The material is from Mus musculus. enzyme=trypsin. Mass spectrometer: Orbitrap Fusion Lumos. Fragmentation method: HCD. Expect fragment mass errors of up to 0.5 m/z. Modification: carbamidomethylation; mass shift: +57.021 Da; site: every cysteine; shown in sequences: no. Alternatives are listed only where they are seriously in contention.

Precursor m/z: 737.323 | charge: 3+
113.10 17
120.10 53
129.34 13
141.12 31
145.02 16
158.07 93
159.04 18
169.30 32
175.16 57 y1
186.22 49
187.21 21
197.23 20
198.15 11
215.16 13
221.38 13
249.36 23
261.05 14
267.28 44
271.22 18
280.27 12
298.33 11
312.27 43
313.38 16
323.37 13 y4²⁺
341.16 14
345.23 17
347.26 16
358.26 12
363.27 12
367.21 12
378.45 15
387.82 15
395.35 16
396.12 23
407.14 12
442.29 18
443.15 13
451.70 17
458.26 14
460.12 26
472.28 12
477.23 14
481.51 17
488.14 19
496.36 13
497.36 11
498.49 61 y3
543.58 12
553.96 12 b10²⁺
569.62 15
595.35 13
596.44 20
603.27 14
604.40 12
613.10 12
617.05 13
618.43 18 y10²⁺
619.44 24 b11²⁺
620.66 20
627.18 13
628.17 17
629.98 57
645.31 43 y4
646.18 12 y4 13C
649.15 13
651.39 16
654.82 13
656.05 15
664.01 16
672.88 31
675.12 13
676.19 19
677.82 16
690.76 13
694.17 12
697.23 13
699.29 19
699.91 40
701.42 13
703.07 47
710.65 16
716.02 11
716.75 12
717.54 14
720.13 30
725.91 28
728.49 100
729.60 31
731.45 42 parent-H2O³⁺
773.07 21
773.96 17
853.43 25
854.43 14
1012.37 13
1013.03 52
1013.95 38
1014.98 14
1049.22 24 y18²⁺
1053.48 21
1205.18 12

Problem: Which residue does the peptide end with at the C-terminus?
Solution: It is arginine (R).

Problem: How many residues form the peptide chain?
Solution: 19 residues in total.

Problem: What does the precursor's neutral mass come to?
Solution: The neutral mass is 2208.947 Da, from (m/z − 1.00728) × 3.

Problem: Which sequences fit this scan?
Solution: LAQVYQSQGMMGAAEM(ox)CYR
Chance of being right: 85%
Not ruled out: NANGFPYREEEEGAFGEHR picked at isotope +1 (10%)

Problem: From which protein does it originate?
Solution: Superkiller complex protein 3 (Skic3, F8VPK0), residues 1405 to 1423.

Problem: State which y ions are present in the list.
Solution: y1, y3, y4, y10 and y18.